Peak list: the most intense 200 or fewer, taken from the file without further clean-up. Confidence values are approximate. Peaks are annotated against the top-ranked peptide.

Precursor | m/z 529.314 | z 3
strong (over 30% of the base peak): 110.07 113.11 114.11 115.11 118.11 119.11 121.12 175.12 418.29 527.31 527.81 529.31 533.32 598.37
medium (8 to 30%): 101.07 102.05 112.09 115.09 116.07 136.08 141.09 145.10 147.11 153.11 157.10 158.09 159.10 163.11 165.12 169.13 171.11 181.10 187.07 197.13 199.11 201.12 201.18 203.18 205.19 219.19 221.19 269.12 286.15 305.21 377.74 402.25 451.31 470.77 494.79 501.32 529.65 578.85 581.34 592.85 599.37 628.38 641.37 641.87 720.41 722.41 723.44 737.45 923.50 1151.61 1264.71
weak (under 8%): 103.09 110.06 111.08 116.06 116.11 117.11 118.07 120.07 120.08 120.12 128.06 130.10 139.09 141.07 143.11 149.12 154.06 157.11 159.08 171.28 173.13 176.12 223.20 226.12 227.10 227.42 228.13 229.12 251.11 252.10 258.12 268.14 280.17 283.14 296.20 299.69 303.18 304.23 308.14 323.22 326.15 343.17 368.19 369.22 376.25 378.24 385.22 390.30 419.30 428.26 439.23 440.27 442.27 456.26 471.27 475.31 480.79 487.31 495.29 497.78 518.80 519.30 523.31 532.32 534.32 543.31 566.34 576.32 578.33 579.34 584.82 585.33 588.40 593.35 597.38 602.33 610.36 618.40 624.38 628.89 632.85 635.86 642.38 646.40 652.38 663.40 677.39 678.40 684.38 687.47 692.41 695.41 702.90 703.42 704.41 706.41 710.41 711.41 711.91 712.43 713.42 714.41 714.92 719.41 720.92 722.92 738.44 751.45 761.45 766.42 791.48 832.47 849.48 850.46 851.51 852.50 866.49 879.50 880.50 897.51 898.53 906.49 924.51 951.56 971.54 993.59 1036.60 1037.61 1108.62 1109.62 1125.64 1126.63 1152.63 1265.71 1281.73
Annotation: y(1) at 175.12; y(2) at 303.18; y(3) at 402.25; y(4) at 501.32; y(5) at 598.37; y(5) 2+ at 299.69; y(6) 2+ at 377.74; y(7) 2+ at 442.27; y(8) 2+ at 470.77; y(9) 2+ at 527.31; y(10) 2+ at 584.82; b(1) at 418.29; b(2) at 533.32; b(3) at 646.40; b(4) at 703.42; b(5) at 832.47; b(6) 2+ at 494.79; b(7) 2+ at 543.31; b(8) 2+ at 592.85; b(9) 2+ at 642.38; b(10) 2+ at 706.41; y(1)-NH3 at 158.09; y(2)-NH3 at 286.15; y(3)-NH3 at 385.22; y(5)-NH3 at 581.34; y(6)-NH3 at 737.45; y(6)-NH3 2+ at 369.22; y(7)-NH3 at 866.49; y(8)-NH3 at 923.50; y(9)-NH3 at 1036.60; y(9)-NH3 2+ at 518.80; y(10)-NH3 at 1151.61; y(10)-NH3 2+ at 576.32; b(6)-NH3 at 971.54; a(1) at 390.30; a(3) at 618.40; p-H2O 3+ at 523.31; p 3+ at 529.31; internal-GE-CO at 159.08; internal-PV-CO at 169.13; internal-LG at 171.11; internal-GE at 187.07; internal-PV at 197.13; internal-DL-CO at 201.12; internal-VQ at 228.13; internal-DL at 229.12; internal-PVV at 296.20; internal-GER at 343.17; internal-LGER at 456.26; Q immonium at 101.07; E immonium at 102.05; R-NH3 immonium at 112.09; reporter at 113.11; reporter at 114.11; reporter at 115.11; reporter at 116.11; reporter at 117.11; reporter at 118.11; reporter at 119.11; reporter at 120.12; reporter at 121.12; y(1) isotope at 176.12; y(6) 2+ isotope at 378.24; b(1) isotope at 419.30; y(8) 2+ isotope at 471.27; b(6) 2+ isotope at 495.29; y(9)-NH3 2+ isotope at 519.30; y(9) 2+ isotope at 527.81; p 3+ isotope at 529.65; b(2) isotope at 534.32; y(10) 2+ isotope at 585.33; b(8) 2+ isotope at 593.35; y(5) isotope at 599.37; y(8)-NH3 isotope at 924.51; y(9)-NH3 isotope at 1037.61; y(10)-NH3 isotope at 1152.63
Candidates: {"[iTRAQ8plex]-IDLGERPVVQR": "99%"}
Calculated mass: 1584.9254 Da
Backbone bonds with an ion: 10 of 10
Precursor neutral mass: 1584.920 Da

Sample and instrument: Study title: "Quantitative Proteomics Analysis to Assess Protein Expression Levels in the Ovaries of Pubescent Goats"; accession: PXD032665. The sample originates from Capra hircus. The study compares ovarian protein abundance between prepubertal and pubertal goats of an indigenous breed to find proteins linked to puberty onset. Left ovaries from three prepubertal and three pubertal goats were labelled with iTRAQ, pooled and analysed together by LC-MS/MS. Recorded for this sample: strain: Anhui white goat; material: ovary; itraq mix: prepubertal and pubertal ovaries. Digestion was done with trypsin. Spectrometer: Q Exactive HF.